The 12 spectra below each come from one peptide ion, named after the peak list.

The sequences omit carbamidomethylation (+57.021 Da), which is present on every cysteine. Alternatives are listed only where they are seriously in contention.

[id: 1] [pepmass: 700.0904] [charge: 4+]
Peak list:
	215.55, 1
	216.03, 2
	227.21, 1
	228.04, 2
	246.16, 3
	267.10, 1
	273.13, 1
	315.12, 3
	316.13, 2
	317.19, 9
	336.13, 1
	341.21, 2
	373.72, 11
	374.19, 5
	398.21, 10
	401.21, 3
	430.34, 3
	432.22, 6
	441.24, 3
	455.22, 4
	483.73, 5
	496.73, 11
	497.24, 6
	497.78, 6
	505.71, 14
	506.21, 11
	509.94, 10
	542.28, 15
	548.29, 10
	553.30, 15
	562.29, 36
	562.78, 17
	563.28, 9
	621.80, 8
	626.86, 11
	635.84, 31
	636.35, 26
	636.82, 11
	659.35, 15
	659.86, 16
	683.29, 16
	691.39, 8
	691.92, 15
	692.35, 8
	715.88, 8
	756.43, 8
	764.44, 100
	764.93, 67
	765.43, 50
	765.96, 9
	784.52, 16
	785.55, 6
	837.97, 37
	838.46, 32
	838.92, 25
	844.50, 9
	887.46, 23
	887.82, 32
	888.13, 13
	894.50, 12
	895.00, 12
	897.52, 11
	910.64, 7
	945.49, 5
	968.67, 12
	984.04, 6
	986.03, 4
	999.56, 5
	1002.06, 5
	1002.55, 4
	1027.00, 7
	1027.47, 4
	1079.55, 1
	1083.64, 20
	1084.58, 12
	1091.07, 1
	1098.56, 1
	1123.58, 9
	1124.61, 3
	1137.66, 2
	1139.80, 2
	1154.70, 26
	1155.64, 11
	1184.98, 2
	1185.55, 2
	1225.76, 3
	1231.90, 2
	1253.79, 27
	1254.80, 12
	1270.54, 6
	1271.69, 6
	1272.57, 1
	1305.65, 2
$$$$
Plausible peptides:
- HENREENTLFPIWQAADNSDRVR	confident
Monoisotopic mass: 2796.3328 Da
Fragment annotation: y13++ (764.44), y14++ (837.97), b9++ (562.29), y22+++ (887.82), b10++ (635.84), b18++ (1083.64), y11++ (659.35), b8++ (505.71), y15++ (894.50), y6++ (373.72), b6++ (398.21), b9 (1123.58), y21+++ or y7-NH3 (844.50), y12++ (715.88), b10 (1270.54), b10 iso1 (1271.69), y17++ (1002.06), b7++ (455.22), y3 (430.34), b9 iso1 (1124.61)

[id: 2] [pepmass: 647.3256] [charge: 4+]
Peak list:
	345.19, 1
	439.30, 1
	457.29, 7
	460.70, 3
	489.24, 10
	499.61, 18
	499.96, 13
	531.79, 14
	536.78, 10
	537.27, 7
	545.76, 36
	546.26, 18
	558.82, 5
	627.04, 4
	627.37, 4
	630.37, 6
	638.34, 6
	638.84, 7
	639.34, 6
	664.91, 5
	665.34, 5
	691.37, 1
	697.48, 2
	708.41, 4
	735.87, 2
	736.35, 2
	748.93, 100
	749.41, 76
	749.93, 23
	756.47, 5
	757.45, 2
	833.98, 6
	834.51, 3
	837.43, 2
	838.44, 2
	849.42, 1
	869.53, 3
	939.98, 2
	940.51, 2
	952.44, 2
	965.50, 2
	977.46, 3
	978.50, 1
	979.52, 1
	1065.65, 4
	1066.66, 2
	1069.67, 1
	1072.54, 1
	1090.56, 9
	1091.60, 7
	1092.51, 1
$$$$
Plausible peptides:
- HTHFANPDGLPAPDQRSTALDVAR	probable
Monoisotopic mass: 2585.2735 Da
Fragment annotation: y14++ (748.93), b10++ (545.76), y14+++ (499.61), y15-NH3+++ or y15-H2O+++ (531.79), b9++ (489.24), b10-H2O++ (536.78), b10 (1090.56), b10 iso1 (1091.60), y16++ (833.98), y12++ (664.91), y10++ (558.82), b6 (708.41), b9 (977.46), b8++ (460.70), b9 iso1 (978.50)

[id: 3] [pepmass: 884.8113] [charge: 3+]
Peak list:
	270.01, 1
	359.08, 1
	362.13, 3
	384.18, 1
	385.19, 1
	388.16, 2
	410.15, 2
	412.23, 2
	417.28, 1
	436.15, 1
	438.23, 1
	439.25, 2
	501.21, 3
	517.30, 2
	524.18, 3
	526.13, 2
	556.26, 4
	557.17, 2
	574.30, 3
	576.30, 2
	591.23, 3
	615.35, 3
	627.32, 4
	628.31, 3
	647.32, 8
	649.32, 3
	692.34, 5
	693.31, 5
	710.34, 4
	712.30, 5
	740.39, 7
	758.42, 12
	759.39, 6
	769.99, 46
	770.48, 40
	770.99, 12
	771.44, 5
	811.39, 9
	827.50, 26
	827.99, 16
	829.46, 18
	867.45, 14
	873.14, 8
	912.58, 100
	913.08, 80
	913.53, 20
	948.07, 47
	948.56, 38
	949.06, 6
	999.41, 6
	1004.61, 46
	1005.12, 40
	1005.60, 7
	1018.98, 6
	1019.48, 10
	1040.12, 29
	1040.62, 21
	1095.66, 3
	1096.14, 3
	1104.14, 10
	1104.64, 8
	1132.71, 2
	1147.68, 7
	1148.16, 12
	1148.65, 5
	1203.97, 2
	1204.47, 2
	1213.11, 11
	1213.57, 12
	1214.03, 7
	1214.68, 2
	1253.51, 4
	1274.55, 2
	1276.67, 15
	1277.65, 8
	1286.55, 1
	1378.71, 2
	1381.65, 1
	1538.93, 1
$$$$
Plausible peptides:
- ATDASQALAGLDPGLSVEELIRQGLK	confident
Monoisotopic mass: 2651.4130 Da
Fragment annotation: y17++ (912.58), y18++ (948.07), y14++ (769.99), y19++ (1004.61), y20++ (1040.12), y7 or y15++ (827.50), b9 (829.46), b8 (758.42), y21++ (1104.14), b9-H2O (811.39), b8-H2O (740.39), y22++ (1147.68), b8 iso1 (759.39), b11 (999.41), b6-H2O (556.26), b7-H2O (627.32), b6 (574.30), b6-H2O iso1 (557.17), y14 (1538.93), b15 (1381.65)

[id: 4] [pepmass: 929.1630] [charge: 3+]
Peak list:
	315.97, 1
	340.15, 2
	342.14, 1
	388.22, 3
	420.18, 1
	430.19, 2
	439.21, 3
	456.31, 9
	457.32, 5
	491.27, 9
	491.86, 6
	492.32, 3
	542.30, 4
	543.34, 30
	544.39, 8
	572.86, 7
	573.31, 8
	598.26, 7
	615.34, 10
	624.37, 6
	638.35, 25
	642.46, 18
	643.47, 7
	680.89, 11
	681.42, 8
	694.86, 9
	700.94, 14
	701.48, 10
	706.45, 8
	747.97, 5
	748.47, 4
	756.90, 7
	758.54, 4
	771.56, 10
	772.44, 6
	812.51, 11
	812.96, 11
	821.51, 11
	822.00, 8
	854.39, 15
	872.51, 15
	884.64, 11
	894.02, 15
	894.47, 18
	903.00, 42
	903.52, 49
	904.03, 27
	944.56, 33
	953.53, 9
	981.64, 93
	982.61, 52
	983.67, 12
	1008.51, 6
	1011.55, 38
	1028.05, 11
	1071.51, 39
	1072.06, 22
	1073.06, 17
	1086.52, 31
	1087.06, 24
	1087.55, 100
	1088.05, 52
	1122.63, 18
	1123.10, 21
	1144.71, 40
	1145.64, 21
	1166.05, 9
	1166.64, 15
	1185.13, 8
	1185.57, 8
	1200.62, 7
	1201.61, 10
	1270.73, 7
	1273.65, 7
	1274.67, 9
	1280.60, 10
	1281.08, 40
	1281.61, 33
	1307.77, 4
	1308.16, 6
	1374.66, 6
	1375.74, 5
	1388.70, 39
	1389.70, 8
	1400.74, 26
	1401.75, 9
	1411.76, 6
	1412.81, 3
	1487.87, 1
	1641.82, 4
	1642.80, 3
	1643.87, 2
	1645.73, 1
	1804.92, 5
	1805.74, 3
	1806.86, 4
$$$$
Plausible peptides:
- TVEPRLEQPTFITEYPLEVSPLAR	confident
Monoisotopic mass: 2784.4698 Da
Fragment annotation: y9 (981.64), y9 iso1 (982.61), b15++ (903.00), y10 (1144.71), b11-NH3 (1281.61), y5 (543.34), y10 iso1 (1145.64), y6 (642.46), b15-H2O++ (894.02), b14++ (821.51), y8 (884.64), b14-H2O++ (812.51), b11-H2O (1280.60), y7 (771.56), b8 (953.53), y4 (456.31), b20++ (1166.05), y9++ (491.27), y5 iso1 (544.39), b12++ (706.45), y11 (1273.65), b13++ (756.90), y6 iso1 (643.47), y10++ (572.86), y12 (1374.66), y7 iso1 (772.44), y6-H2O (624.37), b12 (1411.76), b13-H2O++ (747.97), b15 (1804.92), y12 iso1 (1375.74), b14 (1641.82), b15 iso1 (1805.74), b12 iso1 (1412.81), b14 iso1 (1642.80), y13 (1487.87)

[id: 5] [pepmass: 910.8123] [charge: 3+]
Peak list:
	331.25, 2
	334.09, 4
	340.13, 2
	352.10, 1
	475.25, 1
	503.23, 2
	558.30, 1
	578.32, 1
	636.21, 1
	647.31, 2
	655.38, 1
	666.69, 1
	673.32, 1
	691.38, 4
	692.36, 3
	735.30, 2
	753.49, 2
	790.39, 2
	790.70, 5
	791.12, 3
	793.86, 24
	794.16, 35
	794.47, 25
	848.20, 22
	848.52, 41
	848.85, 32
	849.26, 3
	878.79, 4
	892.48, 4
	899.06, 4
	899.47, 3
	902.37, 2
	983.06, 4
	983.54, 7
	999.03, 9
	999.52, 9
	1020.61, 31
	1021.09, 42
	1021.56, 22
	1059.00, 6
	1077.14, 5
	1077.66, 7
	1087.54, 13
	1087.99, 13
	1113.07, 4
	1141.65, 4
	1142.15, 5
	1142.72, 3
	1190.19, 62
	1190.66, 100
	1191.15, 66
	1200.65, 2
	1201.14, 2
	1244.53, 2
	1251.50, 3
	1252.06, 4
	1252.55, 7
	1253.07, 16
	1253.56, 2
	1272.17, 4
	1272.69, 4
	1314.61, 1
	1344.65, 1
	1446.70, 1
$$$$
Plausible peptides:
- STYPEIPVIITTAYGEIEHAVDAIK	probable
Monoisotopic mass: 2729.4164 Da
Fragment annotation: y22++ (1190.19), y23+++ (848.52), y22+++ (794.16), y19++ (1020.61), y20++ (1077.14), b3-H2O (334.09), y21++ (1141.65), b6 (691.38), y12 (1344.65)

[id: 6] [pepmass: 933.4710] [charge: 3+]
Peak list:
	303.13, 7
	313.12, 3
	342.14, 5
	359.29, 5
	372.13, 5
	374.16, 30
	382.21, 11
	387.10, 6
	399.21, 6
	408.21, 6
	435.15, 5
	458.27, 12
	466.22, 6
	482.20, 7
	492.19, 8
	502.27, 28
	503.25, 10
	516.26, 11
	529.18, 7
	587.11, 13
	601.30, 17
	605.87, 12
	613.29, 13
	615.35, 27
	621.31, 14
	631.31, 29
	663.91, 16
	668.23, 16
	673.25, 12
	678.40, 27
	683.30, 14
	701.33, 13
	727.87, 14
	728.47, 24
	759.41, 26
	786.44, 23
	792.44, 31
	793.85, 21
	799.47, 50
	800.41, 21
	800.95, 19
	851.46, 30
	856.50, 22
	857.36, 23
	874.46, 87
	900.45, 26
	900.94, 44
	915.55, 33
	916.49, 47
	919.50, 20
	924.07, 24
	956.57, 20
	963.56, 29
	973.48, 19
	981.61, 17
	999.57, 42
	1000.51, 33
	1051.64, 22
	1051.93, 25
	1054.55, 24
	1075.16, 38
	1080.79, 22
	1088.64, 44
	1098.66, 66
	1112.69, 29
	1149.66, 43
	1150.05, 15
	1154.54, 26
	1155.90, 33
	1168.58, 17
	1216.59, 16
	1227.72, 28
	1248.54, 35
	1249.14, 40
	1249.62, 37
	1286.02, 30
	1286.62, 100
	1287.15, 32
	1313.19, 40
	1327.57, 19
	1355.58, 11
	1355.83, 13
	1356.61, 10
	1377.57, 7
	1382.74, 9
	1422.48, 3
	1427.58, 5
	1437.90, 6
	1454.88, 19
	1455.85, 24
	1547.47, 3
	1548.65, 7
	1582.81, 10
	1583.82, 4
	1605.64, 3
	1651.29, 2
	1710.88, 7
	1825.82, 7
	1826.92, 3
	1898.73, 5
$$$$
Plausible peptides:
- ILGMGDIVSLVEQVQQDVDQEQAQR	confident
Monoisotopic mass: 2797.3916 Da
Fragment annotation: y23++ (1286.62), y7 (874.46), b11 (1098.66), b8 (799.47), y9 (1088.64), b10 (999.57), b23++ (1248.54), y3 (374.16), y5 (631.31), b12 (1227.72), y4 (502.27), b13++ (678.40), y15++ (900.45), y6 (759.41), y13++ (786.44), y7-NH3 (857.36), b8 iso1 (800.41), y8 (973.48), b14 (1454.88), y11-NH3 (1327.57), b10-H2O (981.61), y10 (1216.59), b14++ (727.87), y5-H2O (613.29), b13 (1355.83), b15 (1582.81), y4 iso1 (503.25), y2 (303.13), b17 (1825.82), b16 (1710.88), b15 iso1 (1583.82), b17 iso1 (1826.92)

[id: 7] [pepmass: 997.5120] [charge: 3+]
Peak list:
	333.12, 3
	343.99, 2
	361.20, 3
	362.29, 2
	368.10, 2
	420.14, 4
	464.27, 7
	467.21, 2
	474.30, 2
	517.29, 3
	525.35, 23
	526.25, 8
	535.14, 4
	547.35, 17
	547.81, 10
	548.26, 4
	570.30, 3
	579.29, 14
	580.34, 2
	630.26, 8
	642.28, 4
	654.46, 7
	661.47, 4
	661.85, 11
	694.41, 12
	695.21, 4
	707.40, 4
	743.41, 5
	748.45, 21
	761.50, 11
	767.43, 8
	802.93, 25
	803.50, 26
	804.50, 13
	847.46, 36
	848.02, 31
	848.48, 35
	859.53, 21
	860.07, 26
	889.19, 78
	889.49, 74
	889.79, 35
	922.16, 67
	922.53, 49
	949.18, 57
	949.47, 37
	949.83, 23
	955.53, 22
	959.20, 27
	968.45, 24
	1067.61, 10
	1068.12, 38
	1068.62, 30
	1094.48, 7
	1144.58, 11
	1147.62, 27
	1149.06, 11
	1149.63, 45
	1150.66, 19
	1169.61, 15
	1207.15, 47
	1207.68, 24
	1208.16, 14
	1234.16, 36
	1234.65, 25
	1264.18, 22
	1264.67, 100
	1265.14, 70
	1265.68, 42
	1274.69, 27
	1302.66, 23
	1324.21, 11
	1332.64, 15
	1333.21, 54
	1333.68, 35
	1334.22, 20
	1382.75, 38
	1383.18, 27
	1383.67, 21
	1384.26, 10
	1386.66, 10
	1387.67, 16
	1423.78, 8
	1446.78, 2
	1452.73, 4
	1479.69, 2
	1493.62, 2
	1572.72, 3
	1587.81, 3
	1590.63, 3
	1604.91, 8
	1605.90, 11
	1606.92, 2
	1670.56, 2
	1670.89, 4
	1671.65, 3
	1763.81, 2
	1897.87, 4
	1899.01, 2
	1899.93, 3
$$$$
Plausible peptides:
- VQVHDDYSTVELPADLDRGILEHLQK	probable
Monoisotopic mass: 2989.5145 Da
Fragment annotation: y23+++ (889.19), y24+++ (922.16), b17++ (949.47), y14++ (802.93), y4 (525.35), y22++ (1264.18), y15++ (859.53), y9++ (547.35), y23++ (1332.64), b5 (579.29), b6 (694.41), b10 (1144.58), y20++ (1149.06), y19++ (1067.61), b12 (1386.66), y6 (767.43), y4 iso1 (526.25), y14 (1604.91), y5 (654.46), b4 (464.27), y11++ (661.47), b6 iso1 (695.21), b17 (1897.87), y14-NH3 (1587.81), b5 iso1 (580.34), b17 iso1 (1899.01)

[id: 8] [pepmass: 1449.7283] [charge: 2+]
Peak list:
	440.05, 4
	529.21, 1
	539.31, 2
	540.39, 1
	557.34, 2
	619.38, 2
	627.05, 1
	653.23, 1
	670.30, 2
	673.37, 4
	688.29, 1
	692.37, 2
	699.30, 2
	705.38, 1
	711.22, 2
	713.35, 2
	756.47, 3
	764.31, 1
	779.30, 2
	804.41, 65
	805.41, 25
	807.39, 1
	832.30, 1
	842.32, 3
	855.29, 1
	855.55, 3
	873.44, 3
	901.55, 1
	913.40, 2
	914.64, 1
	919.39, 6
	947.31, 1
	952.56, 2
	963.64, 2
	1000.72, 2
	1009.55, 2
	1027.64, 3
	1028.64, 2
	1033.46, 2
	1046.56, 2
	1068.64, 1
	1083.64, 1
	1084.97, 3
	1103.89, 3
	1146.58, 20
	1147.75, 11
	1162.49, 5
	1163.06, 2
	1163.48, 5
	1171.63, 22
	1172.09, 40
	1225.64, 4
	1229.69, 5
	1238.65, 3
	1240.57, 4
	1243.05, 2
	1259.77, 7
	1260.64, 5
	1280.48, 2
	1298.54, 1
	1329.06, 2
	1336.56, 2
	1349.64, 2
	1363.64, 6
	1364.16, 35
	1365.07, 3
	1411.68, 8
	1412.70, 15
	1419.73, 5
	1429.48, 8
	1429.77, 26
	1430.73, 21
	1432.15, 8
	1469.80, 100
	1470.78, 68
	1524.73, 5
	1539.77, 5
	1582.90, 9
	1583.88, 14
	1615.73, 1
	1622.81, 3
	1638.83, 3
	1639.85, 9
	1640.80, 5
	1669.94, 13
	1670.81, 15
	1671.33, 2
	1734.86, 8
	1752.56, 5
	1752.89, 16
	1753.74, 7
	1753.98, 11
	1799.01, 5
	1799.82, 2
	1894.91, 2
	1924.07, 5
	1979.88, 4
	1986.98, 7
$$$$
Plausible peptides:
- TAPTADPGMASTQSLPLINLDPAFWGAR	probable
Monoisotopic mass: 2897.4382 Da
Fragment annotation: y13 (1469.80), y13 iso1 (1470.78), y7 (804.41), y22++ (1172.09), y26++ (1364.16), b15 (1429.77), y7 iso1 (805.41), b15 iso1 (1430.73), y10 (1146.58), b18 (1752.89), y15 iso1 (1670.81), b15-NH3 (1412.70), y15 (1669.94), y10 iso1 (1147.75), y14 (1582.90), b17 (1639.85), b18-H2O (1734.86), b15-H2O (1411.68), b18 iso1 (1753.74), y11 (1259.77), y8 (919.39), b17 iso1 (1640.80), y11 iso1 (1260.64), b20 (1979.88), b17-NH3 (1622.81), b9 (842.32), b10 (913.40), b6 (557.34)

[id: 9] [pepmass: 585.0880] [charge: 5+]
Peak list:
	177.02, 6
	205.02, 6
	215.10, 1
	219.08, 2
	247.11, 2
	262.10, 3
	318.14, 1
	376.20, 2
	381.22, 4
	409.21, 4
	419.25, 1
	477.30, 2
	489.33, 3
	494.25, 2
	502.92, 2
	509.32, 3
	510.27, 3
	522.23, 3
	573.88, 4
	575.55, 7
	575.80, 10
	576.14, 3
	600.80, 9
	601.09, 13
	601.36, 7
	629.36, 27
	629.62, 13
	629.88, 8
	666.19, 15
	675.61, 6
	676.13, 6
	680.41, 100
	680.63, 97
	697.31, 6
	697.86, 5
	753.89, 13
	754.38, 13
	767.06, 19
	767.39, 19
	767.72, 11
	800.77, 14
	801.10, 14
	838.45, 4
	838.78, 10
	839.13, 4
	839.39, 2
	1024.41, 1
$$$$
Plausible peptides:
- GFGFITPEDGKEDVFVHHSAIEGTGFK	probable
Monoisotopic mass: 2920.4032 Da
Fragment annotation: y21+++ (767.06), y22+++ (801.10), y23+++ (838.78), b11++ (575.55), b2 (205.02), a2 (177.02), b13++ (697.31), b4 (409.21), a4 (381.22), b5 (522.23), b3 (262.10), y5 (509.32), y7++ (376.20)

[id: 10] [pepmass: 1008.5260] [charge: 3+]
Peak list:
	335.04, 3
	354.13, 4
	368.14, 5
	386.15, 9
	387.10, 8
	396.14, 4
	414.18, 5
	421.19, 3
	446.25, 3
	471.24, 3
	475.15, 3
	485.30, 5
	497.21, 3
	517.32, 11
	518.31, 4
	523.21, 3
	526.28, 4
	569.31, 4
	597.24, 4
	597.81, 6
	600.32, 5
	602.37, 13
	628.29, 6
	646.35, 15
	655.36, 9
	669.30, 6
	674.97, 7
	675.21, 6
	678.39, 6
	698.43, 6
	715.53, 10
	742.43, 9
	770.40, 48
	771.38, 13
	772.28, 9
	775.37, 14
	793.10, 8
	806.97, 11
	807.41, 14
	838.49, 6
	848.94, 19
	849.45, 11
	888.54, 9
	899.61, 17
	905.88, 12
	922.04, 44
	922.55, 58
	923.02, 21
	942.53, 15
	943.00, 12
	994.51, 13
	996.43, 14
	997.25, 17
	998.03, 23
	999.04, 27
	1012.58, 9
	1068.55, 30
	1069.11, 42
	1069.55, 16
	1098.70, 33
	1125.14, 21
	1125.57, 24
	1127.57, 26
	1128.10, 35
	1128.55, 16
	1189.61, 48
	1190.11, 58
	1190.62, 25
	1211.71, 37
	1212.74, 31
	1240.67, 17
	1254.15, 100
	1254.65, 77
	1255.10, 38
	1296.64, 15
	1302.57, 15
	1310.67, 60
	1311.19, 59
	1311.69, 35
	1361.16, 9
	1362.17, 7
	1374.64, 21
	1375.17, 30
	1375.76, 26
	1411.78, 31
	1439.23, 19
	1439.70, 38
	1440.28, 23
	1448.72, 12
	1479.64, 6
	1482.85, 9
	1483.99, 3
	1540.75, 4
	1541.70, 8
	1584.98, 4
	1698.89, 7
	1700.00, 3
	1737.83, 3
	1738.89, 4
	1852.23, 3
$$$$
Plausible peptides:
- GRAQLEDLQEAAEERINVLLEEIQEK	confident
Monoisotopic mass: 3022.5571 Da
Fragment annotation: b22++ (1254.15), b23++ (1310.67), b21++ (1190.11), b7 (770.40), b25++ (1439.70), b11 (1211.71), y19++ (1128.10), b11 iso1 (1212.74), b13 (1411.78), b19++ (1068.55), b24++ (1375.17), b20++ (1125.57), b15++ (848.94), y21-H2O++ (1240.67), y16++ (942.53), y5 (646.35), y6 (775.37), y13++ (807.41), b7 iso1 (771.38), b9-NH3 (994.51), b16++ (905.88), y4 (517.32), a7 or y12++ (742.43), b7++ or y3-H2O (386.15), y7 (888.54), b6 (655.36), y5-H2O (628.29), b14 (1540.75), b5 (526.28), y4 iso1 (518.31)

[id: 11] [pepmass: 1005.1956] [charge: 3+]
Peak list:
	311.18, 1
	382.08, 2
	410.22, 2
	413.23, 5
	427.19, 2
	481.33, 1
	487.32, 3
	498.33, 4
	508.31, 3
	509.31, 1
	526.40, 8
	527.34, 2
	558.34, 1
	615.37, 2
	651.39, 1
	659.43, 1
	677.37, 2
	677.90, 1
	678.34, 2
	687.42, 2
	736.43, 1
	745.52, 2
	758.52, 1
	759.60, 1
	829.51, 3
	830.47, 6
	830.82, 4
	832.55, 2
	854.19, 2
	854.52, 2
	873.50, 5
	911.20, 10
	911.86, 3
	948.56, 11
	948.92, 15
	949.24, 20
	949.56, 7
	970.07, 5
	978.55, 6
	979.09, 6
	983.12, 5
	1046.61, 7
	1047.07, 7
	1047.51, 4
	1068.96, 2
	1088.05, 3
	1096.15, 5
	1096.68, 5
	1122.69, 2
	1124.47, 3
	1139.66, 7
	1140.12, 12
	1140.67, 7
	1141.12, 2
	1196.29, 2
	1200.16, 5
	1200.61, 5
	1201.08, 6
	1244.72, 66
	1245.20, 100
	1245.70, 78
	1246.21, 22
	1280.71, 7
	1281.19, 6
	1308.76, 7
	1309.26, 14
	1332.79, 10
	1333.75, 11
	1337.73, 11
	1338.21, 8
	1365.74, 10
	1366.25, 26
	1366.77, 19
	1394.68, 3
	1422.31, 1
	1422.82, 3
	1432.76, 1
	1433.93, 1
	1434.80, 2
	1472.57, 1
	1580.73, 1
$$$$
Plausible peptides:
- VAIGGGAPISVQSMTNTETRDVAATVAQIR	probable
Monoisotopic mass: 3012.5662 Da
Fragment annotation: y23++ (1244.72), y28+++ (948.92), y27++ (1365.74), y27+++ (911.20), b7 (526.40), y21++ (1139.66), y19++ (1046.61), y25++ (1308.76), y20++ (1096.15), y16++ (873.50), a7 (498.33), b7-H2O (508.31), y8 (829.51), y4 (487.32), y22++ (1196.29), b7 iso1 (527.34), b7-H2O iso1 (509.31)

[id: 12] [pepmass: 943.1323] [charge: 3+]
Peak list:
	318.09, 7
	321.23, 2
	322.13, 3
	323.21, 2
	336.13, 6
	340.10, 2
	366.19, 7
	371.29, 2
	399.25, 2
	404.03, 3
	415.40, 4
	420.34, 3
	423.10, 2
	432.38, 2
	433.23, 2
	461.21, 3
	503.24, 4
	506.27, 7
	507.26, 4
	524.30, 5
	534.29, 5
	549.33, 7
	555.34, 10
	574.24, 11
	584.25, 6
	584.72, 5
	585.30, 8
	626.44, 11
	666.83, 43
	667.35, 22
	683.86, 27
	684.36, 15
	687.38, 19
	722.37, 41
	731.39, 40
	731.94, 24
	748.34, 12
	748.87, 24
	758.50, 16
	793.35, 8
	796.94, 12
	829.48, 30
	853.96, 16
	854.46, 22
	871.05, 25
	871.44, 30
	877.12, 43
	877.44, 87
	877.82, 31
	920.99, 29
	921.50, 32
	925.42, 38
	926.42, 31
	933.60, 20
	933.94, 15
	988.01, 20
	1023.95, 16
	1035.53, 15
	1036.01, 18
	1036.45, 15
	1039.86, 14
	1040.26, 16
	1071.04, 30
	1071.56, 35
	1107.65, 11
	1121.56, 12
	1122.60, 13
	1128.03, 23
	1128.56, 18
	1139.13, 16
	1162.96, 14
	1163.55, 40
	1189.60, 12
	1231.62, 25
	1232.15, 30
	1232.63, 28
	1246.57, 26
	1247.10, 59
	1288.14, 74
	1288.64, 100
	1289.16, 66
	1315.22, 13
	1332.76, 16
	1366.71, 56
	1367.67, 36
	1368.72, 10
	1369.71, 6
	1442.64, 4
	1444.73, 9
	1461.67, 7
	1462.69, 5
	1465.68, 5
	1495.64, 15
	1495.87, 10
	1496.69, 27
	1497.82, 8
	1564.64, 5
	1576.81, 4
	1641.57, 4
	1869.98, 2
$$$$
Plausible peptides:
- VVHSEMVARIEDEPNYEAALAHLPH	confident
Monoisotopic mass: 2826.3759 Da
Fragment annotation: y23+++ (877.44), b23++ (1288.14), b12 (1366.71), y12++ (666.83), y13++ (731.39), b21++ (1163.55), b12 iso1 (1367.67), y8 (829.48), b19++ (1071.04), b12++ (683.86), y22++ (1246.57), b22++ (1231.62), b20++ (1128.03), y17++ (988.01), y6 (687.38), y18++ (1023.95), y12 (1332.76), y7 (758.50), b13 (1495.64), b18++ (1035.53), y23++ (1315.22), b10 (1122.60), b13++ (748.34), y10 (1121.56), b14++ (796.94), y5 (574.24), b11++ (626.44), y13-NH3 (1444.73), b3-H2O (318.09), y3 (366.19), y13 (1461.67), b3 (336.13), y13 iso1 (1462.69), b5-H2O (534.29), a5 (524.30), y4 (503.24), y14 (1576.81), y8++ (415.40), b16 (1869.98), b4 (423.10)

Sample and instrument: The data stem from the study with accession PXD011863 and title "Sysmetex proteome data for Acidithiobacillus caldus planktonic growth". Sample source (organism): Acidithiobacillus caldus. Digestion was done with trypsin. These spectra were measured on LTQ Orbitrap Elite. The fragment scans are low resolution (about ±0.5 m/z).